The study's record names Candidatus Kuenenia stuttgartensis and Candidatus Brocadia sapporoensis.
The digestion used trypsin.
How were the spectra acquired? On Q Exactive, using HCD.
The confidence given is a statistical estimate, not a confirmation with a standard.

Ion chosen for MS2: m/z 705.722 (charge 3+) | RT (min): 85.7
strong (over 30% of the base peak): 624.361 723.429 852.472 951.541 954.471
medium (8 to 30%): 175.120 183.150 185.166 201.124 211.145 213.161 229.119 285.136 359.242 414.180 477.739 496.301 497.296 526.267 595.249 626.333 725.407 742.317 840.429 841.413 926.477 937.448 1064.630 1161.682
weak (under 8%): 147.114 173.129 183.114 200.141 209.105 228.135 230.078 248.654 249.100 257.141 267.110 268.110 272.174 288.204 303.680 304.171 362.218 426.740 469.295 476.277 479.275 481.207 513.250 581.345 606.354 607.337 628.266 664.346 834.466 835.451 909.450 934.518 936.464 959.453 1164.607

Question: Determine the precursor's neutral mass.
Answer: Result 2114.144 Da; calc: (m/z − 1.00728) × 3.

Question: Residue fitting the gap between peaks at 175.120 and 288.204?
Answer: That is a gap of 113.084, so it matches leucine or isoleucine (L/I) (residue mass 113.084).

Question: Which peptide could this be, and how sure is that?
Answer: LVFHEVDNPLVEVQHALR
Probability: 0.99

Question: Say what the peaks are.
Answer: 175.120 (y1); 288.204 (y2); 359.242 (y3); 496.301 (y4); 248.654 (y4²⁺); 624.361 (y5); 723.429 (y6); 362.218 (y6²⁺); 852.472 (y7); 426.740 (y7²⁺); 951.541 (y8); 476.277 (y8²⁺); 1064.630 (y9); 1161.682 (y10); 581.345 (y10²⁺); 213.161 (b2); 626.333 (b5); 725.407 (b6); 840.429 (b7); 954.471 (b8); 477.739 (b8²⁺); 526.267 (b9²⁺); 1164.607 (b10); 607.337 (y5-NH3); 304.171 (y5-NH3²⁺); 834.466 (y7-H2O); 835.451 (y7-NH3); 934.518 (y8-NH3); 479.275 (b4-H2O); 936.464 (b8-H2O); 937.448 (b8-NH3); 185.166 (a2); 926.477 (a8); 183.150 (internal PL-CO); 200.141 (internal VQ-CO); 201.124 (internal EV-CO); 209.105 (internal HA); 211.145 (internal PL); 228.135 (internal VQ); 229.119 (internal EV); 230.078 (internal DN); 249.100 (internal HE-H2O); 257.141 (internal FH-CO); 267.110 (internal HE); 285.136 (internal FH); 414.180 (internal FHE); 481.207 (internal HEVD); 513.250 (internal VFHE)

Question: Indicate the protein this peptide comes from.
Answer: YfdX protein (KsCSTR_24880, A0A2C9CLM3, Kuenenia stuttgartiensis), residues 232 to 249; the same sequence is also encoded elsewhere (other genes: 1).

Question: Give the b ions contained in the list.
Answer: b2, b5, b6, b7, b8, b9 and b10.

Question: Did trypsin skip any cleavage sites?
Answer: None present.